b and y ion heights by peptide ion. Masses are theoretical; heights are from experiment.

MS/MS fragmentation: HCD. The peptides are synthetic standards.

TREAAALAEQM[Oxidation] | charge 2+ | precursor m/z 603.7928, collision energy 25
(166.05,83) = y1
(258.16,3) = b2
(294.11,69) = y2
(357.20,4) = b7++
(392.72,14) = b8++
(423.15,17) = y3
(457.24,15) = b9++
(458.24,9) = b4
(494.19,42) = y4
(521.27,8) = b10++
(529.27,21) = b5
(600.31,38) = b6
(607.28,16) = y5
(678.31,10) = y6
(713.39,100) = b7
(749.35,5) = y7
(784.43,90) = b8
(913.47,97) = b9
(1041.53,69) = b10

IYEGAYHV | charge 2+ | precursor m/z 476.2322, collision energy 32
(118.09,1) = y1
(255.15,100) = y2
(277.15,18) = b2
(418.21,21) = y3
(489.25,6) = y4
(546.27,37) = y5
(675.31,50) = y6
(838.37,41) = y7

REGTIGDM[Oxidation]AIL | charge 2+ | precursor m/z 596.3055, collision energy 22
(132.10,5) = y1
(245.19,14) = y2
(438.70,28) = b8++
(444.22,2) = b4
(474.22,100) = b9++
(530.76,74) = b10++
(557.30,8) = b5
(578.29,3) = y5
(614.33,1) = b6
(635.31,2) = y6
(729.35,3) = b7
(876.39,10) = b8
(947.43,93) = b9
(1060.51,11) = b10

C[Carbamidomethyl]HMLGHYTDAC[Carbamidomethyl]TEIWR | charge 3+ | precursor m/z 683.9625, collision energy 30
(175.12,20) = y1
(298.10,100) = b2
(361.20,19) = y2
(368.65,71) = b6++
(429.14,31) = b3
(450.19,36) = b7++
(474.28,20) = y3
(500.71,24) = b8++
(542.22,9) = b4
(558.22,74) = b9++
(593.74,26) = b10++
(599.24,9) = b5
(603.32,29) = y4
(704.37,62) = y5
(726.32,21) = y11++
(736.30,49) = b6
(754.83,8) = y12++
(811.38,26) = y13++
(864.40,64) = y6
(876.90,59) = y14++
(935.44,66) = y7
(1050.47,76) = y8
(1151.52,97) = y9
(1314.58,40) = y10

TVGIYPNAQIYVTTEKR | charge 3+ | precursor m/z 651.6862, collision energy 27
(175.12,3) = y1
(201.12,30) = b2
(258.14,20) = b3
(303.21,3) = y2
(371.23,6) = b4
(432.26,1) = y3
(448.75,1) = y7++
(533.30,2) = y4
(534.29,2) = b5
(604.84,1) = y10++
(631.34,2) = b6
(634.35,9) = y5
(661.86,5) = y11++
(710.38,100) = y12++
(733.42,5) = y6
(791.91,71) = y13++
(848.46,3) = y14++
(876.97,65) = y15++
(896.48,15) = y7
(1009.57,6) = y8
(1137.63,5) = y9
(1208.66,3) = y10
(1322.71,2) = y11
(1419.76,7) = y12
(1420.75,4) = b13

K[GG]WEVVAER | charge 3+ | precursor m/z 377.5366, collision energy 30
(175.12,35) = y1
(188.10,2) = y3++
(215.12,3) = b2++
(237.64,5) = y4++
(304.16,13) = y2
(375.20,100) = y3
(474.27,76) = y4
(558.27,40) = b3
(573.34,38) = y5
(657.34,20) = b4
(702.38,12) = y6
(888.46,1) = y7

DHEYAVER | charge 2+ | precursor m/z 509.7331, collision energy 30
(175.12,23) = y1
(253.09,100) = b2
(304.16,4) = y2
(382.14,38) = b3
(403.23,8) = y3
(452.22,45) = y7++
(474.27,24) = y4
(545.20,6) = b4
(616.24,6) = b5
(637.33,71) = y5
(715.30,3) = b6
(766.37,98) = y6